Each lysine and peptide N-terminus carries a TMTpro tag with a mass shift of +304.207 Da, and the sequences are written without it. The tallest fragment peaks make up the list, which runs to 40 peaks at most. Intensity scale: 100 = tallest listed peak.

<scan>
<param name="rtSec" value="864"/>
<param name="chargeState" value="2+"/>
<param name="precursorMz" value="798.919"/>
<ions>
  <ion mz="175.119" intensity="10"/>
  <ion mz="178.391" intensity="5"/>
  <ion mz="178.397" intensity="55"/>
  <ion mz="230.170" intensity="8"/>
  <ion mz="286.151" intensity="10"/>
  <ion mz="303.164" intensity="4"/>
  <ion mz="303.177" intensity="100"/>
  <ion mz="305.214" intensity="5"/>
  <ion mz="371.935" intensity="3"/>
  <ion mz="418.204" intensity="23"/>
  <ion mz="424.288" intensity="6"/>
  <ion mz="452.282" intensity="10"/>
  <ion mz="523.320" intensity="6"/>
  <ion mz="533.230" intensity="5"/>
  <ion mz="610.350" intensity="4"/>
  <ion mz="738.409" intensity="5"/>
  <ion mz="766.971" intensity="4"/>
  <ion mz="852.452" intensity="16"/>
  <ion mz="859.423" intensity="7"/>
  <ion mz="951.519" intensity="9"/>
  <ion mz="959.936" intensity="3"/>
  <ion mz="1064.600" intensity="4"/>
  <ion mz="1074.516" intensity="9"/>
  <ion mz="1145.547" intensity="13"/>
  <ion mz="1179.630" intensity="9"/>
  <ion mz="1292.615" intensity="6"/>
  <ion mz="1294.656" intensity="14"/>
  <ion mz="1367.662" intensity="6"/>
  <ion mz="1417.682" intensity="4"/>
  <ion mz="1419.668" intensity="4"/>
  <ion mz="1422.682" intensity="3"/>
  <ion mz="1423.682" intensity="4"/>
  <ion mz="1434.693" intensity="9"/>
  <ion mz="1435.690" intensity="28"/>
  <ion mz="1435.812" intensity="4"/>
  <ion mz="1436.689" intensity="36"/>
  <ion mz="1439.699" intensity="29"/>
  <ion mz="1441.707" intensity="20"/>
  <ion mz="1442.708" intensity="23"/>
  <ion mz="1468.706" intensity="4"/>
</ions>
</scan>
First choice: FASQNVIDDQR - almost certain
Chemical formula: C62[13C]7H110N18[15N]2O23
Calculated monoisotopic mass: 1595.8228 Da
Share of listed intensity explained: 50%
Bond coverage: 10 of 10
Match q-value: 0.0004
Peak identities: y2 (303.177), y3 (418.204), b5 (852.452), b9 (1294.656), y10 (1145.547), y1 (175.119), b1 (452.282), y2-NH3 (286.151), b8 (1179.630), b6 (951.519), y9 (1074.516), y7 (859.423), a1 (424.288), b2 (523.320), intact tag (305.214), y4 (533.230), b4 (738.409), b3 (610.350), b7 (1064.600)

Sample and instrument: The sample originates from Saccharomyces cerevisiae. Sample details: strain: W303; material: cells; genotype: wild type; medium: YEPD (yeast extract, peptone, glucose); method: TMT isobaric labelling. Digest: trypsin. Peptides were fragmented with HCD.